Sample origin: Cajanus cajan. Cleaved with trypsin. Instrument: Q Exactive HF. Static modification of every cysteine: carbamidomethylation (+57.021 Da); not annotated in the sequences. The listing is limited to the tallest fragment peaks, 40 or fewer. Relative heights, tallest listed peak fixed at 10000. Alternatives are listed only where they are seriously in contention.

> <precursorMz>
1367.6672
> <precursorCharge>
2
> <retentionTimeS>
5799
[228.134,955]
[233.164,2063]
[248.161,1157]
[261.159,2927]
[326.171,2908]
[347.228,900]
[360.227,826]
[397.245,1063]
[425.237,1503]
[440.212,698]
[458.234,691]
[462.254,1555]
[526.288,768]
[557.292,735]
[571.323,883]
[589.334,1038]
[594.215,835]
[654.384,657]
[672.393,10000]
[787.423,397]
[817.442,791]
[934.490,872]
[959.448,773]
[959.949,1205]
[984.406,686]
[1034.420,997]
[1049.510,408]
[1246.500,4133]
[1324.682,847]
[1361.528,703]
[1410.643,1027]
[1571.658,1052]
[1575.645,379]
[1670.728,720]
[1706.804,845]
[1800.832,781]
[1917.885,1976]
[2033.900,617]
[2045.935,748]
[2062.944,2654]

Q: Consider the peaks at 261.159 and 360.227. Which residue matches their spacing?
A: The gap is 99.068, which matches valine (V), residue mass 99.068.

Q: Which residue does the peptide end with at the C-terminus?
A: Lysine, symbol K.

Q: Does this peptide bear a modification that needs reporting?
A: None.

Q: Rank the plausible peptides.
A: LFVQTIDPDHEDKFDFDPLDVTK (prob. 0.99)

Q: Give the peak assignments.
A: internal VQ 228.134, a2 233.164, y2 248.161, b2 261.159, internal IDP 326.171, y3 347.228, b3 360.227, internal PLDV 425.237, y4 462.254, internal PLDVT 526.288, b5-H2O 571.323, b5 589.334, internal PDHED 594.215, y6-H2O 654.384, y6 672.393, y7 787.423, b7 817.442, y8 934.490, y16 2+ 959.448, y16 2+ 13C 959.949, y9 1049.510, y11 1324.682, b12 1410.643, b15 1800.832, y16 1917.885, b17-NH3 2045.935, b17 2062.944

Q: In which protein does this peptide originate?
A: Catalase (KK1_030561, A0A151RZ96), residues 266 to 288.

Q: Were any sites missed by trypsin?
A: 1, located after K13.

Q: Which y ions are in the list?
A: y2, y3, y4, y6, y7, y8, y9, y11 and y16.